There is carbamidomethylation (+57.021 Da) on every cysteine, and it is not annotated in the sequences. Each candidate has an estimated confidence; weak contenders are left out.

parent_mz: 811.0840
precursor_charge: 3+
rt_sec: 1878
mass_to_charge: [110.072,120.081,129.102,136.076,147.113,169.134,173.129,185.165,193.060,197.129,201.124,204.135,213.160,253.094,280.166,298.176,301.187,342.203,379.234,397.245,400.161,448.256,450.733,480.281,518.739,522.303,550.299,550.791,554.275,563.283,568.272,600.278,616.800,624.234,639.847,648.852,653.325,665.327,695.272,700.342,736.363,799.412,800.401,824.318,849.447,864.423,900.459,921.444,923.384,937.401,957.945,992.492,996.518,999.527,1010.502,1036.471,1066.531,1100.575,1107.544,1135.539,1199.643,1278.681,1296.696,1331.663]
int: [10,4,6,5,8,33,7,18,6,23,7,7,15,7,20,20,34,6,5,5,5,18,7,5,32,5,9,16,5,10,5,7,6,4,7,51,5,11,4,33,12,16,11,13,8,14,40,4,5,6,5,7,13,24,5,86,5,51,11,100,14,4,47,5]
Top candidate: VLEAHDAQGDVPVTVTVHDFPGK
Match probability: 0.99
PTMs: none
Formula: C108H167N29O35
Monoisotopic mass: 2430.2179 Da
Precursor mass error: +5.0 ppm
Explained intensity: 88%
Bonds covered: 20 of 22
Protein: Complement C3 (C3, P01024)
Location: 43-65
Stretches of unproven order: V1-L2, A4-H5
Peak annotations:
- imm(H), 110.072
- imm(F), 120.081
- y1-18, 129.102
- y1, 147.113
- int. VP-28, 169.134
- int. VT-28, 173.129
- a2, 185.165
- int. VP, 197.129
- int. VT, 201.124
- y2, 204.135
- b2, 213.160
- int. HD, 253.094
- int. PVT-18, 280.166
- int. PVT, 298.176
- y3, 301.187
- b3, 342.203
- int. VPVT, 397.245
- int. HDF, 400.161
- y4, 448.256
- y8^2, 450.733
- b10^2, 518.739
- a5, 522.303
- b5, 550.299
- y10^2, 550.791
- y5, 563.283
- b11^2, 568.272
- b12^2, 616.800
- y12-18^2, 639.847
- y12^2, 648.852
- b6, 665.327
- y6, 700.342
- b7, 736.363
- y7, 799.412
- b8, 864.423
- y8, 900.459
- b9, 921.444
- b19^2, 992.492
- y9, 999.527
- b10, 1036.471
- y10, 1100.575
- a11, 1107.544
- b11, 1135.539
- y11, 1199.643
- y12-18, 1278.681
- y12, 1296.696
- b13, 1331.663

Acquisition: Derived from Homo sapiens. Sample conditions: material: blood plasma. The data were collected using HCD fragmentation.